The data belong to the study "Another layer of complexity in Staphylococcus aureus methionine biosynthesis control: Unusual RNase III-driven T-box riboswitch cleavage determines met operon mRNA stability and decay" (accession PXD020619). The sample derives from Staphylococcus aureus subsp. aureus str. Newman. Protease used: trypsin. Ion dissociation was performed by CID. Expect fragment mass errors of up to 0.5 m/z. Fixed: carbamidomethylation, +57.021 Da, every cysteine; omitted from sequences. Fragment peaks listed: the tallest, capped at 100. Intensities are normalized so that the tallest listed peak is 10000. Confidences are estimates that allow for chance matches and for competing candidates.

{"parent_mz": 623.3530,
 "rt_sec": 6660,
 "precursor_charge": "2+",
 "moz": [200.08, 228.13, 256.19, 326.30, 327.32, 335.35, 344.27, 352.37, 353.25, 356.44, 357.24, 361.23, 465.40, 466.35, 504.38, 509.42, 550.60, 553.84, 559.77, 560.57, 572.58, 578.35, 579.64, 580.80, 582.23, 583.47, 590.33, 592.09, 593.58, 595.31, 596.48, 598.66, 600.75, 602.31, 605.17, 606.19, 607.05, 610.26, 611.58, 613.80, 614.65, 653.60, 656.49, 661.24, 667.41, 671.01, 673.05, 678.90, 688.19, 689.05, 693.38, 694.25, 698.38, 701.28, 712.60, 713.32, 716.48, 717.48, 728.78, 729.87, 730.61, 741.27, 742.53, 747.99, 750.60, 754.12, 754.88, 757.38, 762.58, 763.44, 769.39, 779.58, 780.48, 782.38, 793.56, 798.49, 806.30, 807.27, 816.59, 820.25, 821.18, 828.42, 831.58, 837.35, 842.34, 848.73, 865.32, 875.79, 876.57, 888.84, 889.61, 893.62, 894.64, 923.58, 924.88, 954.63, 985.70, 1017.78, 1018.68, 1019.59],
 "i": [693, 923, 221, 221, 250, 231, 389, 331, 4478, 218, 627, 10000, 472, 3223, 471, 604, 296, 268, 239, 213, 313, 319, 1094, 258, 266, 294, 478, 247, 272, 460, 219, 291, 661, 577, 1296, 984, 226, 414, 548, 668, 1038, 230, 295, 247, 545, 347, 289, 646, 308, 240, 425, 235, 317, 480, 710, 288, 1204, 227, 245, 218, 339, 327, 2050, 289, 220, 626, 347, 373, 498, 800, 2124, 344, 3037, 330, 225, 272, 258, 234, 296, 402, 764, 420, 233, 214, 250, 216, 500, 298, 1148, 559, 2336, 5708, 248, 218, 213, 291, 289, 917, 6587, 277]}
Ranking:
* NIEFYLIPTK(+8)	0.99
Theoretical neutral mass: 1244.6896 Da
Matched intensity: 45%
Protein: DEAD-box ATP-dependent RNA helicase CshB (cshB, A0A0H3KGR0)
Residues: 217-226
Precursor neutral mass: 1244.691 Da
Ion assignments:
m/z 228.13: b2
m/z 256.19: y2
m/z 353.25: y3
m/z 357.24: b3
m/z 466.35: y4
m/z 504.38: b4
m/z 579.64: y5
m/z 580.80: y5 M+1
m/z 614.65: prec-H2O(2+)
m/z 667.41: b5
m/z 742.53: y6
m/z 763.44: b6-NH3
m/z 780.48: b6
m/z 876.57: b7-NH3
m/z 889.61: y7
m/z 893.62: b7
m/z 894.64: b7 M+1
m/z 1018.68: y8
m/z 1019.59: y8 M+1